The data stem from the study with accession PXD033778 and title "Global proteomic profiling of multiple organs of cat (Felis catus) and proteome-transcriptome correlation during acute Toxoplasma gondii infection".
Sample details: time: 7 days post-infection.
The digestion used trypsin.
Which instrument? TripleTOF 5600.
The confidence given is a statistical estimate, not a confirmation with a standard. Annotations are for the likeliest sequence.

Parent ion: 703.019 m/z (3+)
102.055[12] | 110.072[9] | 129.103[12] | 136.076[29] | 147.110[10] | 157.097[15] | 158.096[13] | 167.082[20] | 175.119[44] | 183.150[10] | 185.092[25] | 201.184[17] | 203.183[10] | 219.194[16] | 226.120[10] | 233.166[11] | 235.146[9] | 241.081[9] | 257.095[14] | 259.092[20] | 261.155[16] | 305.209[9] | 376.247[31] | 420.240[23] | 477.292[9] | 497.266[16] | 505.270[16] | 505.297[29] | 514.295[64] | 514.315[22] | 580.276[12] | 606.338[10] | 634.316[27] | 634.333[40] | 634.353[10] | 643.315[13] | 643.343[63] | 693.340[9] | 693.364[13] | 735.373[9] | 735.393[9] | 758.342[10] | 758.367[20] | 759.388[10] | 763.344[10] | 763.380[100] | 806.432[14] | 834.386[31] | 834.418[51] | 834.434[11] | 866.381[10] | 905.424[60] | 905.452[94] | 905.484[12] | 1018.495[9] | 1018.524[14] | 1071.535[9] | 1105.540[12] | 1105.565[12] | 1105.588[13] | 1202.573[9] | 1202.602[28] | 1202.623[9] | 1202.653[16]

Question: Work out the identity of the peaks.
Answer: 102.055: Imm-E, 157.097: internal-PS-CO, 167.082: internal-PS-H2O, 175.119: y(1), 185.092: internal-PS, 241.081: internal-EE-H2O, 259.092: internal-EE, 376.247: b(1), 477.292: a(2), 497.266: y(4)-NH3, 505.297: b(2), 514.295: y(4), 606.338: a(3), 634.333: b(3), 643.343: y(5), 758.367: y(6), 763.380: b(4), 834.418: b(5), 905.424: y(7), 905.452: b(6), 1018.524: y(8), 1071.535: b(8)-H2O, 1105.540: y(9), 1202.602: y(10), 1202.623: b(9)

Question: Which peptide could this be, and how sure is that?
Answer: [iTRAQ8plex]-AEEEAAPSIFDEPLER
Confidence: high, 99%

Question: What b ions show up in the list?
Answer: b1, b2, b3, b4, b5, b6 and b9.

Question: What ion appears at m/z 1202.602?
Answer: m/z 1202.602: y(10), the last 10 residues (PSIFDEPLER), charge 1+.